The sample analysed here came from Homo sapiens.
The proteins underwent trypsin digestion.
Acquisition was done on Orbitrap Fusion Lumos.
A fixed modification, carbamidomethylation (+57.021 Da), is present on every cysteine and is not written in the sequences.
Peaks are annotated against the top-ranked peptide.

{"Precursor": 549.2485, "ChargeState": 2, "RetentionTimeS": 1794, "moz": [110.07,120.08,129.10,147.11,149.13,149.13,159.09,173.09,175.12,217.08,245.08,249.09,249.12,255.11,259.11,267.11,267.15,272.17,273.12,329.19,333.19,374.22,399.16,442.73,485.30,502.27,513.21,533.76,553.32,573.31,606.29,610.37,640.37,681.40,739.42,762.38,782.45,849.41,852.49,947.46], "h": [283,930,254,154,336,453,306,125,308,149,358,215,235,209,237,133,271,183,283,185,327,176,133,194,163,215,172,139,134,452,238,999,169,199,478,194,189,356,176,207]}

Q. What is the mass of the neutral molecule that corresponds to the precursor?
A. Multiplying (m/z − 1.00728) by 2 gives a neutral mass of 1096.482 Da.

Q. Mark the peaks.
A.
147.11 → y1+ +K
333.19 → y2+ +W
606.29 → y5+ +TGD
762.38 → y7+ +GV
849.41 → y8+ +S
249.09 → b2+ +M[Oxidation]T
129.10 → y1-H2O+
159.09 → imm. W

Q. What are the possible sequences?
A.
* M[Oxidation]TSGVTGDWK (0.99)

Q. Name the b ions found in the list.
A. b2.

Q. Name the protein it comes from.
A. NADH-ubiquinone oxidoreductase 75 kDa subunit, mitochondrial (NDUFS1, P28331), residues 502 to 511.